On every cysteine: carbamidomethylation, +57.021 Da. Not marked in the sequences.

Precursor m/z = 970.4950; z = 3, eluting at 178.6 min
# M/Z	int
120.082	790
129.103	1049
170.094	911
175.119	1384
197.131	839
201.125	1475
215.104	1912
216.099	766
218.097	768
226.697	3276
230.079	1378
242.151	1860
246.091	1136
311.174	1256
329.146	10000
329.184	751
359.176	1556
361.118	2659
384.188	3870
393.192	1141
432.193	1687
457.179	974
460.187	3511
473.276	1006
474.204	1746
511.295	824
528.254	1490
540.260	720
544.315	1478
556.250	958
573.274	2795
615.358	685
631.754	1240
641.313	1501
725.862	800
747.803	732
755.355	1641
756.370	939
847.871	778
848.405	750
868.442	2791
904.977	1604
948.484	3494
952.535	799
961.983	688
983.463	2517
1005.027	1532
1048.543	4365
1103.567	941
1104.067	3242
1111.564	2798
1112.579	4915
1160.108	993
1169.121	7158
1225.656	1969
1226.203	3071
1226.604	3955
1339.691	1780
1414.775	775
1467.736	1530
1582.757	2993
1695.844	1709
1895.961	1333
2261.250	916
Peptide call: VDNMIIQSISLLDQLDKDINTFSMR (99%)
Mods: none
Share of listed intensity explained: 78%
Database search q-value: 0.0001
Measured neutral mass: 2908.463 Da
Residues whose order the peaks leave open: V1-D2, S23-M24
Interpreted peaks: {"120.082": "Imm-F", "175.119": "y1", "201.125": "SI internal", "215.104": "b2", "216.099": "QS internal", "218.097": "NM-28 internal", "230.079": "DN internal", "242.151": "IQ internal", "246.091": "NM internal", "311.174": "IQS-18 internal", "329.146": "b3", "329.184": "IQS internal", "359.176": "NMI internal", "361.118": "DNM internal", "393.192": "y3", "432.193": "a4", "460.187": "b4", "474.204": "DNMI internal", "540.260": "y4", "556.250": "b5-17", "573.274": "b5", "641.313": "y5", "725.862": "y12-17^2", "755.355": "y6", "868.442": "y7", "904.977": "y15^2", "948.484": "y16^2", "983.463": "y8", "1005.027": "y17^2", "1048.543": "y18^2", "1103.567": "y19-18^2", "1104.067": "y19-17^2", "1111.564": "y9", "1112.579": "y19^2", "1160.108": "y20-18^2", "1169.121": "y20^2", "1225.656": "y21^2", "1226.604": "y10", "1339.691": "y11", "1467.736": "y12", "1582.757": "y13", "1695.844": "y14", "1895.961": "y16"}

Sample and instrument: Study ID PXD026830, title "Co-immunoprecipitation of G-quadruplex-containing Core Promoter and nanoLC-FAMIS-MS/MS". Sample species: Homo sapiens. Recorded for this sample: strain: HEK293T; material: nuclear extract; extract: pull-down with biotinylated G4-containing core promoter DNA; treatment: vehicle (DMSO). Protein cleavage by trypsin. Instrument: Orbitrap Exploris 480, HCD.